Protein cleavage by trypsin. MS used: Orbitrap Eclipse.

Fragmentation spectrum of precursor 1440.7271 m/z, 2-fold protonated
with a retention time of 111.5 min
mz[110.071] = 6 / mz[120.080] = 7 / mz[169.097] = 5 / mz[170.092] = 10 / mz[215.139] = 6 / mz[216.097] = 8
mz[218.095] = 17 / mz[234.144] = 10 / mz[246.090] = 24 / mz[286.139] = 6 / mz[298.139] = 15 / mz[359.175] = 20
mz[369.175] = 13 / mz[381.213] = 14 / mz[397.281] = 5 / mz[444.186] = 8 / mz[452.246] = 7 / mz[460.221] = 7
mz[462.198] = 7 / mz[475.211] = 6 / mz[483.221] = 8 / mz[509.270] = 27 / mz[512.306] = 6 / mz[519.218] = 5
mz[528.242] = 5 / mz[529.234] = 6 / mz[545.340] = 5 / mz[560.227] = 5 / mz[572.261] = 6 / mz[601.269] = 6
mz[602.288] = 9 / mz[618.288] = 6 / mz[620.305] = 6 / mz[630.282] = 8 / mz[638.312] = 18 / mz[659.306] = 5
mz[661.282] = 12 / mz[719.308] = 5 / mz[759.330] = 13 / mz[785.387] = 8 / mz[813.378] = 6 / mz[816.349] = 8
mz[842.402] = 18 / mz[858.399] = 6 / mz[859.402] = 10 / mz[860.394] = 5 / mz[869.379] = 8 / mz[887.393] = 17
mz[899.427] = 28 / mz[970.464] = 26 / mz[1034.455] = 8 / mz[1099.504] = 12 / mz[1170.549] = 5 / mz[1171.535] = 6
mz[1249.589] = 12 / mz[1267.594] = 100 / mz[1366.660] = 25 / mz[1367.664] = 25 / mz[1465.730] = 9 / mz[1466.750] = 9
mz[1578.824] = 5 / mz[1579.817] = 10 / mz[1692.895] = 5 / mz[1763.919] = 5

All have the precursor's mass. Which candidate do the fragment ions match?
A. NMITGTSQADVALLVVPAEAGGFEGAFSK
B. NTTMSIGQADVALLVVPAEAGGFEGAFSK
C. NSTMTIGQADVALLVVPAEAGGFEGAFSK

A.

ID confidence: near certain
Labelled peaks: 234.144 [y2]; 381.213 [y3]; 452.246 [y4]; 509.270 [y5]; 638.312 [y6]; 785.387 [y7]; 842.402 [y8]; 899.427 [y9]; 970.464 [y10]; 1099.504 [y11]; 1170.549 [y12]; 1267.594 [y13]; 1366.660 [y14]; 1465.730 [y15]; 1578.824 [y16]; 246.090 [b2]; 359.175 [b3]; 460.221 [b4]; 618.288 [b6]; 620.305 [y6-H2O]; 1249.589 [y13-H2O]; 601.269 [b6-NH3]; 816.349 [b8-NH3]; 887.393 [b9-NH3]; 1171.535 [b12-H2O]; 1692.895 [b17-H2O]; 1763.919 [b18-H2O]; 218.095 [a2]; 169.097 [PA internal]; 215.139 [IT internal]; 216.097 [SQ internal]; 286.139 [ADV internal]; 298.139 [PAE internal]; 369.175 [PAEA internal]; 397.281 [VALL internal]; 483.221 [PAEAGG internal]; 120.080 [Imm-F]; 1367.664 [y14 isotope]; 1579.817 [y16 isotope]